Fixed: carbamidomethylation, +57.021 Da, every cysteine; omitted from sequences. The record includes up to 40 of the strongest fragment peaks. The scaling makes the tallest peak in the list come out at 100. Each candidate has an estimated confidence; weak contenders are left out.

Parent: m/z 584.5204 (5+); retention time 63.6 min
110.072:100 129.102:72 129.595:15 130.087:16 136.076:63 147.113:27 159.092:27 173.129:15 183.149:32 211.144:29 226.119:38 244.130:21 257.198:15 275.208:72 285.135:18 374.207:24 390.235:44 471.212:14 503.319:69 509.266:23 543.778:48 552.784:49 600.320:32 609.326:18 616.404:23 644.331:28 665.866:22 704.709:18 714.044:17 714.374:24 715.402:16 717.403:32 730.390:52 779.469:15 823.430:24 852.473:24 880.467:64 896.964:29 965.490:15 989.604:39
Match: NIRYGLYHSLLEWFHPLYLLDKK 99%
Elemental formula: C142H208N34O33; Taxon: Homo sapiens; Measured neutral mass: 2917.566 Da; Order not fixed by the main ion series: N1-L6, P16-L17
Ion assignments: 110.07 is imm H, 129.10 is y1-H2O, 129.60 is y2-NH3 2+, 130.09 is y1-NH3, 136.08 is imm Y, 147.11 is y1, 159.09 is imm W, 183.15 is int PL-CO, 211.14 is int PL, 244.13 is int DK, 257.20 is y2-H2O, 275.21 is y2, 285.14 is int FH, 374.21 is int PLY, 390.24 is y3, 471.21 is int WFH, 503.32 is y4, 509.27 is b8 2+, 543.78 is b9-H2O 2+, 552.78 is b9 2+, 600.32 is b10-H2O 2+, 609.33 is b10 2+, 616.40 is y5, 665.87 is b11 2+, 714.04 is b17 3+, 714.37 is b17 3+ isotope, 715.40 is int PLYLLD, 717.40 is b6, 730.39 is b12 2+, 779.47 is y6, 823.43 is b13 2+, 852.47 is a7, 880.47 is b7, 896.96 is b14 2+, 965.49 is b15 2+, 989.60 is y8

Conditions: Sampled organism(s): Homo sapiens. The proteins were cleaved with trypsin. MS2 fragmentation method: HCD.